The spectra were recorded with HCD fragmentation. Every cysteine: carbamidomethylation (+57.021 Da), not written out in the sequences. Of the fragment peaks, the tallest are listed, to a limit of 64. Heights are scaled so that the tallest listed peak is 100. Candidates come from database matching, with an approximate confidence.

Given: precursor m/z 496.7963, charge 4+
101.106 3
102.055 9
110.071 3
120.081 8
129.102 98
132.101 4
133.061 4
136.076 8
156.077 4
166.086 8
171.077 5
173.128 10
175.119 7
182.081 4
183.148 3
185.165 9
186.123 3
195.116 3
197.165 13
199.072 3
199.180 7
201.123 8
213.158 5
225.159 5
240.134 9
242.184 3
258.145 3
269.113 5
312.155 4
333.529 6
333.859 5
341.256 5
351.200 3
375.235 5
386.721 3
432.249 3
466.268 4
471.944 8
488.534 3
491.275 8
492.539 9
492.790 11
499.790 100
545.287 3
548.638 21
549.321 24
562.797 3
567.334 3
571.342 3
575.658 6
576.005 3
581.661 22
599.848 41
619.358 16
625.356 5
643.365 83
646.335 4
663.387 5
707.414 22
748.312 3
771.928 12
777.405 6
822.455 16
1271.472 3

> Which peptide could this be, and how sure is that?
KIVTEKSTVPVRAAESIR, 0.99

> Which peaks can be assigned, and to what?
y9^2+ at 499.790, y12^2+ at 643.365, y11^2+ at 599.848, y10^2+ at 549.321, y16^3+ at 581.661, y13^2+ at 707.414, y15^3+ at 548.638, y15^2+ at 822.455, y17^3+ at 619.358, y14^2+ at 771.928, p-17^4+ isotope at 492.790, int. VT-28 at 173.128, int. EK-18 at 240.134, p-17^4+ at 492.539, int. IV-28 at 185.165, immonium E at 102.055, y9-17^2+ at 491.275, y13^3+ at 471.944, int. VT at 201.123, y1 at 175.119, y9^3+ at 333.529, b2-17 at 225.159, b3 at 341.256, y3 at 375.235, int. IV at 213.158, b5 at 571.342, b2 at 242.184, a1 at 101.106, int. EK at 258.145

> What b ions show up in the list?
b2, b3 and b5.

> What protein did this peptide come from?
UDP-glucose 6-dehydrogenase (UGDH, O60701), residues 124 to 141.

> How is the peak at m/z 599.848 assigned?
You are looking at y11^2+ at m/z 599.848, which corresponds to the last 11 residues (TVPVRAAESIR), charge 2+.